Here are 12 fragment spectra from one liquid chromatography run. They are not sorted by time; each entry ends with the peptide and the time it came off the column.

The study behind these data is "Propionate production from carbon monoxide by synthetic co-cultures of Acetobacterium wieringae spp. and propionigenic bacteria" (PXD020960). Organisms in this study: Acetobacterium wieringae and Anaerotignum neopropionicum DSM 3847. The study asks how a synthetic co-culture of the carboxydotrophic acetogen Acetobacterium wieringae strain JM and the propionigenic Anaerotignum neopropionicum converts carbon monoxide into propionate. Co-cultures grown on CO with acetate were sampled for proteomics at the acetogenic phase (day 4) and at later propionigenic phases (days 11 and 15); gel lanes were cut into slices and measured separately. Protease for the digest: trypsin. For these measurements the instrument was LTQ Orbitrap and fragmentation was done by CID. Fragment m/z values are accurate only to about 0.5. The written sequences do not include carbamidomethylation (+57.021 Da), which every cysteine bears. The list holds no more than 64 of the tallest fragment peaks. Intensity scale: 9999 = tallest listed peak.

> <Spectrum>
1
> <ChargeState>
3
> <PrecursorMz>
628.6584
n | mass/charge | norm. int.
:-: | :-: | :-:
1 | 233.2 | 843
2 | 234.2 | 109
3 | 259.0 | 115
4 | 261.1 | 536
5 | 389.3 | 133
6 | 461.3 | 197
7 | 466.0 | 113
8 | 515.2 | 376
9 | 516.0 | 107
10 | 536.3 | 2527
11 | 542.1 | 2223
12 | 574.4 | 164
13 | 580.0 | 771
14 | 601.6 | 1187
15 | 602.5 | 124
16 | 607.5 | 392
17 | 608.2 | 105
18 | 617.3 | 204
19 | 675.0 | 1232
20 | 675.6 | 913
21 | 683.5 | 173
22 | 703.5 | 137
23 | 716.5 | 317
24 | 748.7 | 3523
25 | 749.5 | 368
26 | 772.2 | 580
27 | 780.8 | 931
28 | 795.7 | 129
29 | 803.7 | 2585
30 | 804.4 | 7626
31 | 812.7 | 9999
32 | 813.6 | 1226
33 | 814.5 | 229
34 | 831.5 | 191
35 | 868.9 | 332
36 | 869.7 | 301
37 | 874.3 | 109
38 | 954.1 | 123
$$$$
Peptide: FIQM(ox)FGDVVQEIGKEK 0.99
Annotated peaks:
m/z 812.7: y14++
m/z 748.7: y13++
m/z 803.7: y14-H2O++
m/z 536.3: b4
m/z 542.1: y14+++
m/z 675.0: y12++
m/z 601.6: y11++
m/z 233.2: a2
m/z 580.0: y15+++
m/z 261.1: b2
m/z 515.2: y9++
m/z 868.9: y15++
RT: 36.2 min

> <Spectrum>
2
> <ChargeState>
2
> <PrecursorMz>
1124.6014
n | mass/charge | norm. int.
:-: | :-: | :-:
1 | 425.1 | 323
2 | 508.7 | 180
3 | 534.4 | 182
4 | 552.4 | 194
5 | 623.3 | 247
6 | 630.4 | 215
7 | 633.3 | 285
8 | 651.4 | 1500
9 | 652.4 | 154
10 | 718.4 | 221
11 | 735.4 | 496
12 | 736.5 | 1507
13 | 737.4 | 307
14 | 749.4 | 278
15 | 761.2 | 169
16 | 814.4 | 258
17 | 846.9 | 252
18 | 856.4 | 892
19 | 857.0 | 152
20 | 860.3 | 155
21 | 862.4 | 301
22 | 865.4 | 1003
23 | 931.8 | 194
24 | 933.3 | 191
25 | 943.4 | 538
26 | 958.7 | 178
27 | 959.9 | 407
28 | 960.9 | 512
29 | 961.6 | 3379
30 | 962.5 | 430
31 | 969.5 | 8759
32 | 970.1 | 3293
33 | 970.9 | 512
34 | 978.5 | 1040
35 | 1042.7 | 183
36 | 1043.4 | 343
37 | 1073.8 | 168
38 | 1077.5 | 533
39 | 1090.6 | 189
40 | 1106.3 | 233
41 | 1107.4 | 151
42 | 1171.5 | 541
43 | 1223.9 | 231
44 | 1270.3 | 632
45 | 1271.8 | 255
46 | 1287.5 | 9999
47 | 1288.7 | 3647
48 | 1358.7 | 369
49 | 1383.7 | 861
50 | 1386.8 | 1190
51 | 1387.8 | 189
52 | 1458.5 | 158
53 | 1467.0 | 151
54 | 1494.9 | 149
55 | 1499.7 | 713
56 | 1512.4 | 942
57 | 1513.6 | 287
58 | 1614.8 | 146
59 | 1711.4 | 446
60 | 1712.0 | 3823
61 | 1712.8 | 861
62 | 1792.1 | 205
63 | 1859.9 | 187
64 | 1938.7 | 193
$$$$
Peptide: YFPEPDLVPIVLEPSYIEK 0.99
Annotated peaks:
m/z 1287.5: y11
m/z 969.5: y17++
m/z 1712.0: y15
m/z 1288.7: y11 M+1
m/z 961.6: b8
m/z 736.5: y6
m/z 1386.8: y12
m/z 978.5: y8
m/z 865.4: y7
m/z 1512.4: b13
m/z 856.4: y15++
m/z 1383.7: b12
m/z 1712.8: y15 M+1
m/z 1499.7: y13
m/z 1171.5: b10
m/z 943.4: b8-H2O
m/z 1077.5: y9
m/z 962.5: b8 M+1
m/z 737.4: y6 M+1
m/z 862.4: b7
m/z 1513.6: b13 M+1
m/z 749.4: b6
m/z 718.4: y6-H2O
m/z 1387.8: y12 M+1
m/z 1859.9: b16
RT: 51.3 min

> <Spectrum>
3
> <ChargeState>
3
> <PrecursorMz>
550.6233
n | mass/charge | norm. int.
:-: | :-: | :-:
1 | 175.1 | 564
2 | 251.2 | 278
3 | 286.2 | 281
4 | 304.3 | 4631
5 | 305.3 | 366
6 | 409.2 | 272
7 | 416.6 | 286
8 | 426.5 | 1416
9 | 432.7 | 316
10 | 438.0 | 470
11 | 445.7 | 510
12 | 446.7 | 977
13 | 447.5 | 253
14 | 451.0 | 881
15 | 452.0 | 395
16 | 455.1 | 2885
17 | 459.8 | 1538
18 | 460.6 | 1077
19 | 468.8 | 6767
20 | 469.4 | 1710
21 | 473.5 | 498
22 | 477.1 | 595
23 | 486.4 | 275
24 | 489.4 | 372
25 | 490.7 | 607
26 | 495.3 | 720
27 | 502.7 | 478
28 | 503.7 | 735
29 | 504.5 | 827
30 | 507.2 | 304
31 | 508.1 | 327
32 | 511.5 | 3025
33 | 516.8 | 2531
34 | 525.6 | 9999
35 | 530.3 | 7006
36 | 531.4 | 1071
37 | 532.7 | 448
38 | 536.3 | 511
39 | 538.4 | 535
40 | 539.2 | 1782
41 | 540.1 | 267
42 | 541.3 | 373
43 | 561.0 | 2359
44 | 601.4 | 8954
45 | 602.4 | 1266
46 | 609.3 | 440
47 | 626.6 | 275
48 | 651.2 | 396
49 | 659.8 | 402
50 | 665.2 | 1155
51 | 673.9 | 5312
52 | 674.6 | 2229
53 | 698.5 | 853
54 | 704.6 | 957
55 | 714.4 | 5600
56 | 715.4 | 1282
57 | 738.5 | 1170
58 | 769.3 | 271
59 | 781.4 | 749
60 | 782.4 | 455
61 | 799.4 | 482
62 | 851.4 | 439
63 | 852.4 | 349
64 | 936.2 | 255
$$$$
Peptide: NKRPAMTHLAPEER 0.99
Annotated peaks:
m/z 525.6: b9++
m/z 601.4: y5
m/z 530.3: y4
m/z 468.8: b8++
m/z 714.4: y6
m/z 673.9: b12++
m/z 304.3: y2
m/z 516.8: b9-NH3++ or b9-H2O++
m/z 561.0: b10++
m/z 459.8: b8-H2O++
m/z 426.5: y7++
m/z 715.4: y6 M+1
m/z 602.4: y5 M+1
m/z 738.5: b13++
m/z 531.4: y4 M+1
m/z 704.6: y12++
m/z 698.5: b6
m/z 477.1: y8++
m/z 175.1: y1
m/z 799.4: b7
m/z 609.3: b11++
m/z 851.4: y7
m/z 286.2: y2-H2O
m/z 626.6: y11++
RT: 11.7 min

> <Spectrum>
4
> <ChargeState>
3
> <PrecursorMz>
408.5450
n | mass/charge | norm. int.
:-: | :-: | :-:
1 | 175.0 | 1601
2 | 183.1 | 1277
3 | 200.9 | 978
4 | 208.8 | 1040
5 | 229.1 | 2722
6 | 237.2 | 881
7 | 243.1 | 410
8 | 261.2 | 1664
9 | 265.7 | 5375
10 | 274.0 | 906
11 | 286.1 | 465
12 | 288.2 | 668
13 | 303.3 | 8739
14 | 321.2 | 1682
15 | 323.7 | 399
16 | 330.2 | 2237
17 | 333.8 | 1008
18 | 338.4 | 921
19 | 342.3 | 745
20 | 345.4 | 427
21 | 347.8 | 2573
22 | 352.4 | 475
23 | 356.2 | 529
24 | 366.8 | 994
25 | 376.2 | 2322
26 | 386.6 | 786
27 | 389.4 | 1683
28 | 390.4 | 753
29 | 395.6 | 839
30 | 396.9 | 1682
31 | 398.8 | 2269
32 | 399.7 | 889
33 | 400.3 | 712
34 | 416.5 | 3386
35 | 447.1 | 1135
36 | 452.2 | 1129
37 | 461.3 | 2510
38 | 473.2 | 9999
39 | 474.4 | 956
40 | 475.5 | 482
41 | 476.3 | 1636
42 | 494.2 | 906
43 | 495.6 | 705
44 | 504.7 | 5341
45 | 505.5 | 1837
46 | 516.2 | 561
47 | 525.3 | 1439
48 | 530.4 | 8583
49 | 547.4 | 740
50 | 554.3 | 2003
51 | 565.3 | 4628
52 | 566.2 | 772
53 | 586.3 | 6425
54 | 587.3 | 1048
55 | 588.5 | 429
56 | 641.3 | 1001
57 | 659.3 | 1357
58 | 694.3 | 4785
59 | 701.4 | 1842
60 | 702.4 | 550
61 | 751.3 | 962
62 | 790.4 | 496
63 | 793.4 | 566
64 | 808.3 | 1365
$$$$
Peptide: KFMSAEGGLQR 0.99
Annotated peaks:
m/z 473.2: y4
m/z 303.3: y2
m/z 530.4: y5
m/z 265.7: y5++
m/z 694.3: b6
m/z 565.3: b5
m/z 416.5: y3
m/z 347.8: b6++
m/z 461.3: b9++
m/z 376.2: b7++
m/z 330.2: y6++
m/z 476.3: b4-H2O
m/z 175.0: y1
m/z 525.3: b10++
m/z 808.3: b8
m/z 659.3: y6
m/z 208.8: y3++
m/z 751.3: b7
m/z 494.2: b4
m/z 237.2: y4++
m/z 566.2: b5 M+1
m/z 400.3: y8-H2O++
m/z 790.4: b8-H2O
m/z 286.1: y2-NH3
RT: 16.6 min

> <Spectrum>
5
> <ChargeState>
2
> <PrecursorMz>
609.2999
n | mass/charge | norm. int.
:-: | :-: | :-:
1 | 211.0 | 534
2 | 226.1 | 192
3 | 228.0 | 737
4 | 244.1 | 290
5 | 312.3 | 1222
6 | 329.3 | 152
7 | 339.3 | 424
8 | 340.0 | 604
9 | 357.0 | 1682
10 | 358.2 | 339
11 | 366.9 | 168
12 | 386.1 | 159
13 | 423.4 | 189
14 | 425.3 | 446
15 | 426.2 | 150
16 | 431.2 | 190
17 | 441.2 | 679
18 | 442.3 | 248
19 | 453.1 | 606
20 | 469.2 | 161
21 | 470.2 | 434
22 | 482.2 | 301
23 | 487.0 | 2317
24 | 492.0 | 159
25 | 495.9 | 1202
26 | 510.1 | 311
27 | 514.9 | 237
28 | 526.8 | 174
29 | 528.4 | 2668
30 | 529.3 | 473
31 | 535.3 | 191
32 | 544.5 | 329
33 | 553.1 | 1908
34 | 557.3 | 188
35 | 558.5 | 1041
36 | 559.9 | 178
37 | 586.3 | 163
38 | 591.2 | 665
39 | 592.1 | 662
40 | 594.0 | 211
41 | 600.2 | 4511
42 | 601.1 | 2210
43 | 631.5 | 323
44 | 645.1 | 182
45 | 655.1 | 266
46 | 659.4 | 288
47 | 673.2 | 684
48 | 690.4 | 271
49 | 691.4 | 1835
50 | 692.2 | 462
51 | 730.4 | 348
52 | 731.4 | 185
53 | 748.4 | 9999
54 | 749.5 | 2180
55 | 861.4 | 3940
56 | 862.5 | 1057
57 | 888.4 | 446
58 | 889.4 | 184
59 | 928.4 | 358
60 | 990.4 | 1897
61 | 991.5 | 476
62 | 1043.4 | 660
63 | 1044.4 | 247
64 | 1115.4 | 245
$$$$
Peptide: LNELGYSEHR 0.99
Annotated peaks:
m/z 748.4: y6
m/z 600.2: prec-H2O++
m/z 861.4: y7
m/z 528.4: y4
m/z 487.0: y8-H2O++
m/z 749.5: y6 M+1
m/z 553.1: y9++
m/z 990.4: y8
m/z 691.4: y5
m/z 357.0: b3
m/z 312.3: y2
m/z 495.9: y8++
m/z 862.5: y7 M+1
m/z 228.0: b2
m/z 441.2: y3
m/z 1043.4: b9
m/z 453.1: b4-NH3
m/z 340.0: b3-NH3
m/z 211.0: b2-NH3
m/z 991.5: y8 M+1
m/z 529.3: y4 M+1
m/z 692.2: y5 M+1
m/z 888.4: b8-H2O
m/z 470.2: b4
m/z 339.3: b3-H2O
m/z 730.4: y6-H2O
m/z 358.2: b3 M+1
m/z 690.4: b6
m/z 1044.4: b9 M+1
RT: 15.6 min

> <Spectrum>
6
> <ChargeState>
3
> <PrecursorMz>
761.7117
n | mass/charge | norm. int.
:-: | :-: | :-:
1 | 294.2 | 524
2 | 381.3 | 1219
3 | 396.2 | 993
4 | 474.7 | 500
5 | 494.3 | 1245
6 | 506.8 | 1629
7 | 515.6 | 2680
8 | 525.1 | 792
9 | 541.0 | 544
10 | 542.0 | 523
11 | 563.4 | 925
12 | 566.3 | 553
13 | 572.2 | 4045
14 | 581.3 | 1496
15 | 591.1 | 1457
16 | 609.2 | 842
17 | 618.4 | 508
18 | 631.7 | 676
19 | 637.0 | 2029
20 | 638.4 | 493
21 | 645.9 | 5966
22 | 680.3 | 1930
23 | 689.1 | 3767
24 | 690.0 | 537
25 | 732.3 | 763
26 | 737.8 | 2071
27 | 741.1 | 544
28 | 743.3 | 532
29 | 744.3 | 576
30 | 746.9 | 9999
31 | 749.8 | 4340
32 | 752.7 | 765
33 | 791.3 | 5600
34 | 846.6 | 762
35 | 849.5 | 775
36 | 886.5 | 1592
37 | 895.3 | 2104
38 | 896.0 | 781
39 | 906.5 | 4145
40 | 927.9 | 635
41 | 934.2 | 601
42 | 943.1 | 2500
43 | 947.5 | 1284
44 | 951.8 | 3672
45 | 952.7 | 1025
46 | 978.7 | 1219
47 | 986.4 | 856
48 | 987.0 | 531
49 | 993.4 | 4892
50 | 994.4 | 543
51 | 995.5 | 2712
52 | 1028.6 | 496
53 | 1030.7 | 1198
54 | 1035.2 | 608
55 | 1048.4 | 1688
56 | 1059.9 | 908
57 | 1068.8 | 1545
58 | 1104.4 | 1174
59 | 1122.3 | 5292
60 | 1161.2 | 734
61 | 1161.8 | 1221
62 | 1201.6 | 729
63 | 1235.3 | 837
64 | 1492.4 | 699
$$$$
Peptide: RVFDDVNTTLESDPAELSFK 0.99
Annotated peaks:
m/z 746.9: b13++
m/z 645.9: b11++
m/z 791.3: y7
m/z 1122.3: y10
m/z 993.4: y9
m/z 906.5: y8
m/z 572.2: b10-H2O++
m/z 689.1: b12++
m/z 951.8: b17++
m/z 995.5: b18++
m/z 943.1: b17-H2O++
m/z 895.3: b16++
m/z 737.8: b13-H2O++
m/z 637.0: b11-H2O++
m/z 680.3: b12-H2O++
m/z 1048.4: b9
m/z 886.5: b16-H2O++
m/z 1068.8: b19++
m/z 581.3: b10++
m/z 947.5: b8
m/z 494.3: y4
m/z 381.3: y3
m/z 1104.4: y10-H2O
m/z 396.2: y7++
m/z 1059.9: b19-H2O++
m/z 986.4: b18-H2O++
m/z 609.2: y11-H2O++
m/z 732.3: b6
m/z 846.6: b7
m/z 1492.4: b13
m/z 994.4: y9 M+1
m/z 294.2: y2
m/z 618.4: y11++
RT: 35.3 min

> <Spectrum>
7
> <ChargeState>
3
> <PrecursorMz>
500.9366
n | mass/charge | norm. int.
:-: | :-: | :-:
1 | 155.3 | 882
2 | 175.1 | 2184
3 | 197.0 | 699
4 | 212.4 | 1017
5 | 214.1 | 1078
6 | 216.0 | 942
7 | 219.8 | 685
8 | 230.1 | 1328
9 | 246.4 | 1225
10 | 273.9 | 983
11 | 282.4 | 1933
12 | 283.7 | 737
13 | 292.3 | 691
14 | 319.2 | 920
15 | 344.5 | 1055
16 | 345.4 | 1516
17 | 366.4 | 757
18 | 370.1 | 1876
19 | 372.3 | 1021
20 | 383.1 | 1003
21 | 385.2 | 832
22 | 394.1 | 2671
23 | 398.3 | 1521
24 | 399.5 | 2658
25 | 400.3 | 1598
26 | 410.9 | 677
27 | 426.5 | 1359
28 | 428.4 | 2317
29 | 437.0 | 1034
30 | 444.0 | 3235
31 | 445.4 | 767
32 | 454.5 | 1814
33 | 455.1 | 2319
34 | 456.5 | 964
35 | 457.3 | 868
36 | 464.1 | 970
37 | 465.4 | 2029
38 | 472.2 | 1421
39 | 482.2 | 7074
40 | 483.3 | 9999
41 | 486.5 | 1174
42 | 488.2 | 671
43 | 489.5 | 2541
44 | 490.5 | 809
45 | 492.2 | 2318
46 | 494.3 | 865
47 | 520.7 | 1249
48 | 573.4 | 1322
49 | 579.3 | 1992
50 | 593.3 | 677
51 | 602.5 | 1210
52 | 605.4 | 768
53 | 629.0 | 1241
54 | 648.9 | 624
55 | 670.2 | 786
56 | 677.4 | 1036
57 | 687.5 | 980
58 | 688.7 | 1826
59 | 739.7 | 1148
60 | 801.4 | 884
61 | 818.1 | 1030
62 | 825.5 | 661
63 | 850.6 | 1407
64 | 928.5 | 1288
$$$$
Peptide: LGRWDSVNEVVAR 0.99
Annotated peaks:
m/z 444.0: y4
m/z 394.1: y7++
m/z 175.1: y1
m/z 345.4: y3
m/z 573.4: y5
m/z 928.5: b8
m/z 344.5: y6++
m/z 687.5: y6
RT: 25.4 min

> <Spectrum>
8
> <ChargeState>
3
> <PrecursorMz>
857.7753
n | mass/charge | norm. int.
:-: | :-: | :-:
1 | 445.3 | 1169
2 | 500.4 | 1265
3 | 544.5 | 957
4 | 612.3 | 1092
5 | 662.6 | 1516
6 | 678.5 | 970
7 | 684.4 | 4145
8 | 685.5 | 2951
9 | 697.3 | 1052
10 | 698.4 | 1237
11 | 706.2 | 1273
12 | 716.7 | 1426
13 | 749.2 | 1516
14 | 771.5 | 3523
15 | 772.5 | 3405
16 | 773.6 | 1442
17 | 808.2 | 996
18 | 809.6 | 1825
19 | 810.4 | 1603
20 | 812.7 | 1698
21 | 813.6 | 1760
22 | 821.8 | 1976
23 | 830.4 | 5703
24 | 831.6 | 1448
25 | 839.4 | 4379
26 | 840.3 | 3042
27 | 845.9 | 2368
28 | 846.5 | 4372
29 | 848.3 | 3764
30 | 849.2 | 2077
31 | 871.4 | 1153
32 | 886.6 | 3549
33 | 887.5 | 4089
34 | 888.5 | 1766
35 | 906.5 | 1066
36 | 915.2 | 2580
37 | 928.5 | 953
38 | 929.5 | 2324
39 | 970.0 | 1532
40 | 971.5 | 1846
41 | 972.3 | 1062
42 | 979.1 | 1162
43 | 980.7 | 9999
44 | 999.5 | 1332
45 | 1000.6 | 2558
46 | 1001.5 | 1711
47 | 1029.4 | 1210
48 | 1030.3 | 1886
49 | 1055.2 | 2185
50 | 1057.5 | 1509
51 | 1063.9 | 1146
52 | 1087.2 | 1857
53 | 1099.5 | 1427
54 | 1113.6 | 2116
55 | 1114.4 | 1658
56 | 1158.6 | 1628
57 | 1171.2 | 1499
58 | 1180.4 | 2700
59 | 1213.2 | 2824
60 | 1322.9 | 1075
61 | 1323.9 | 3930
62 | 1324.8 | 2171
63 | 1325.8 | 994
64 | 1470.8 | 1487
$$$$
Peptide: VLDANVMDPDKSQTQVNTAVANIK 0.99
Annotated peaks:
m/z 980.7: y18++
m/z 830.4: y8
m/z 1213.2: b23++
m/z 915.2: y17++
m/z 929.5: y9
m/z 1055.2: b20-H2O++
m/z 821.8: b15++
m/z 1030.3: y19++
m/z 1087.2: y20++
m/z 1158.6: y11
m/z 970.0: b18-H2O++
m/z 1057.5: y10
m/z 831.6: y8 M+1
m/z 1099.5: b21++
m/z 716.7: y7
m/z 698.4: y7-H2O or b13-H2O++
m/z 445.3: y4
m/z 979.1: b18++
m/z 871.4: b16++
m/z 1063.9: b20++
m/z 612.3: b6
m/z 544.5: y5
m/z 928.5: b17++
RT: 28.4 min

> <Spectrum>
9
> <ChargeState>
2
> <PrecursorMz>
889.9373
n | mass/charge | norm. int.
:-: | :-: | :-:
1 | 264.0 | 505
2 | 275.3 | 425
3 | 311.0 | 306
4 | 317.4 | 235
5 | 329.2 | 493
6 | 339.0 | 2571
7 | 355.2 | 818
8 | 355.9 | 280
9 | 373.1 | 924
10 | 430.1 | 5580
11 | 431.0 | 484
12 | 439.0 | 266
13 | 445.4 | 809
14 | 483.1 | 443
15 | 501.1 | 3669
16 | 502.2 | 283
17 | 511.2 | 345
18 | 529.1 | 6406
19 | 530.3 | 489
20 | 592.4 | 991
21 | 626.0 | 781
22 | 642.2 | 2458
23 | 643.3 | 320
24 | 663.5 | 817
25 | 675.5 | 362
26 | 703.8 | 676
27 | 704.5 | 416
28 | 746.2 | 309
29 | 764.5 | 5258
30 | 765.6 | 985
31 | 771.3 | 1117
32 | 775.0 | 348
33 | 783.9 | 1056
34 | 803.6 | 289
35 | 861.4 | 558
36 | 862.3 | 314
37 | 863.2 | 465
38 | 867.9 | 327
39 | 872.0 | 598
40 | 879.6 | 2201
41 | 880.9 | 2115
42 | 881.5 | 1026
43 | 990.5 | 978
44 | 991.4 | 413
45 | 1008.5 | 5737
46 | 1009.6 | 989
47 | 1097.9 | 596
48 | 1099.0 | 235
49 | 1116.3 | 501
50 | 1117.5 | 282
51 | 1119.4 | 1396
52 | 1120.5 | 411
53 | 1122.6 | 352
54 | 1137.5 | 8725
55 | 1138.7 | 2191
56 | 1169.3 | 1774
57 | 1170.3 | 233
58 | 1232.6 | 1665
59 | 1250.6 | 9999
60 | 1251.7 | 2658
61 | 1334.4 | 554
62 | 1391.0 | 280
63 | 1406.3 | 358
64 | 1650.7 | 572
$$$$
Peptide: (pyro)-QTCGVLEEDTAFGIKK 0.99
Annotated peaks:
m/z 1250.6: y11
m/z 1137.5: y10
m/z 529.1: b5
m/z 1008.5: y9
m/z 430.1: b4
m/z 764.5: y7
m/z 501.1: a5
m/z 1251.7: y11 M+1
m/z 642.2: b6
m/z 879.6: y8
m/z 1138.7: y10 M+1
m/z 880.9: prec-H2O++
m/z 1232.6: y11-H2O
m/z 1119.4: y10-H2O
m/z 771.3: b7
m/z 783.9: y14++
m/z 592.4: y5
m/z 1009.6: y9 M+1
m/z 765.6: y7 M+1
m/z 990.5: y9-H2O
m/z 373.1: b3
m/z 355.2: b3-H2O
m/z 663.5: y6
m/z 445.4: y4
m/z 626.0: y11++
m/z 703.8: y13++
m/z 1650.7: y15-NH3
m/z 861.4: y8-H2O
m/z 1334.4: b12
m/z 1116.3: b10
m/z 530.3: b5 M+1
m/z 431.0: b4 M+1
m/z 275.3: y2
m/z 675.5: y12++
m/z 511.2: b5-H2O
m/z 643.3: b6 M+1
m/z 355.9: b3-NH3
RT: 31.8 min

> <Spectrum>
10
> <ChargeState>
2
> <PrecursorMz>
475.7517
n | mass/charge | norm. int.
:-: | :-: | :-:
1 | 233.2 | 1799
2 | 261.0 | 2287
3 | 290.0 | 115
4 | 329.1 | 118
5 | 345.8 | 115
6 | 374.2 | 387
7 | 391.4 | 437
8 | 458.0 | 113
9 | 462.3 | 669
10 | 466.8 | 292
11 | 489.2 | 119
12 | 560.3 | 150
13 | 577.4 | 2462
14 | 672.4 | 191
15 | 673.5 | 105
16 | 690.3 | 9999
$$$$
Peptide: FIIDATDR 0.99
Annotated peaks:
m/z 690.3: y6
m/z 577.4: y5
m/z 261.0: b2
m/z 233.2: a2
m/z 462.3: y4
m/z 391.4: y3
m/z 466.8: prec-H2O++
m/z 489.2: b4
RT: 24.1 min

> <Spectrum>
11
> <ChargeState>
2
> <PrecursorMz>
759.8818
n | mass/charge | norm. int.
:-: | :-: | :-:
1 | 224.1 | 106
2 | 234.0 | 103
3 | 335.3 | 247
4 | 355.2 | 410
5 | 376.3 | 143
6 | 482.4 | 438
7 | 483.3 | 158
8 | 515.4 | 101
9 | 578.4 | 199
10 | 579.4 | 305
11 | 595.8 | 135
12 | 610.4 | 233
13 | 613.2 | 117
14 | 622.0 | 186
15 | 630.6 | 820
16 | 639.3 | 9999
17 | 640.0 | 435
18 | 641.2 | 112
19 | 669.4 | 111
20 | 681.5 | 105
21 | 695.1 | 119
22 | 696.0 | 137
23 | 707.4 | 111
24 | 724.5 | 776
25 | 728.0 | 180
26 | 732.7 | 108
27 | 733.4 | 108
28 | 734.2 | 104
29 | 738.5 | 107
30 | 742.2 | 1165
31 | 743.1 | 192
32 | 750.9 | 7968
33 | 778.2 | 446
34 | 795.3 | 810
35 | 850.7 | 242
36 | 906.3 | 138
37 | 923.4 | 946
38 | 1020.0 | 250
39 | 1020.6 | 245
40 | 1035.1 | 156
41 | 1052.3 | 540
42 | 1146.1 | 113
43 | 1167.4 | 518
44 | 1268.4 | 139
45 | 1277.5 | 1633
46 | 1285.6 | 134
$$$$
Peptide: QLPQEQANQFTSK 0.99
Annotated peaks:
m/z 639.3: y11++
m/z 750.9: prec-H2O++
m/z 1277.5: y11
m/z 923.4: y8
m/z 630.6: y11-H2O++
m/z 795.3: y7 or b7
m/z 1052.3: y9
m/z 1167.4: b10-NH3
m/z 482.4: y4
m/z 579.4: b5-NH3
m/z 335.3: y3
m/z 1020.6: b9-NH3
m/z 610.4: y5
m/z 483.3: y4 M+1
RT: 18.1 min

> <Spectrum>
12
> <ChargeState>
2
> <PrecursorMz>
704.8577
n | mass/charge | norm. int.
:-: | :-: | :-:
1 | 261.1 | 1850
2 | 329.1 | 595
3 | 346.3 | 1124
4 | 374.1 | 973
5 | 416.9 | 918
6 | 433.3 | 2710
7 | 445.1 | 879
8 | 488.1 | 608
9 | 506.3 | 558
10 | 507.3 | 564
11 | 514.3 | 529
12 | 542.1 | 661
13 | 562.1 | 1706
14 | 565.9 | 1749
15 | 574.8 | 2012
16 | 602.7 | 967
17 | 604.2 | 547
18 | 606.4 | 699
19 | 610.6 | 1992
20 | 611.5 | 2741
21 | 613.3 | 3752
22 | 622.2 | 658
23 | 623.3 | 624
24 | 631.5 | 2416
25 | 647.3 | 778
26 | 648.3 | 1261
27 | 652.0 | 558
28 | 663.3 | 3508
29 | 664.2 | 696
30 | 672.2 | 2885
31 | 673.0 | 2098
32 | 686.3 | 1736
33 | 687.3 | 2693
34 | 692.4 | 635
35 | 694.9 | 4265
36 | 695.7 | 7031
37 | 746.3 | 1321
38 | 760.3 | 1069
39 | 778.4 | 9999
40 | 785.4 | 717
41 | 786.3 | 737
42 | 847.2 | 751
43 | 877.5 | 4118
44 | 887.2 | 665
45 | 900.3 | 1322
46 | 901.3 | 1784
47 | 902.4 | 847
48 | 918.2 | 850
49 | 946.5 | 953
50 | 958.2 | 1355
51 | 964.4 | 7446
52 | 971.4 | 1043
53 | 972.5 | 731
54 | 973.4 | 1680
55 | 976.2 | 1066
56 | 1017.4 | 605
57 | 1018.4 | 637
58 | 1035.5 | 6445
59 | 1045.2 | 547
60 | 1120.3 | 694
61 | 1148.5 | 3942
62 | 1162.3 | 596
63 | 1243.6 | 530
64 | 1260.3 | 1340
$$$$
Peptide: IFIASVDTESGNR 0.99
Annotated peaks:
m/z 778.4: y7
m/z 964.4: y9
m/z 695.7: prec-H2O++
m/z 1035.5: y10
m/z 877.5: y8
m/z 1148.5: y11
m/z 613.3: b6-H2O
m/z 663.3: y6
m/z 433.3: y4
m/z 631.5: b6
m/z 574.8: y11++
m/z 261.1: b2
m/z 562.1: y5
m/z 746.3: b7
m/z 648.3: y12++
m/z 346.3: y3 or a3
m/z 760.3: y7-H2O
m/z 374.1: b3
m/z 946.5: y9-H2O
m/z 445.1: b4
m/z 664.2: y6 M+1
m/z 1018.4: y10-NH3
m/z 1017.4: y10-H2O
m/z 329.1: y3-NH3
m/z 514.3: b5-H2O
RT: 24.8 min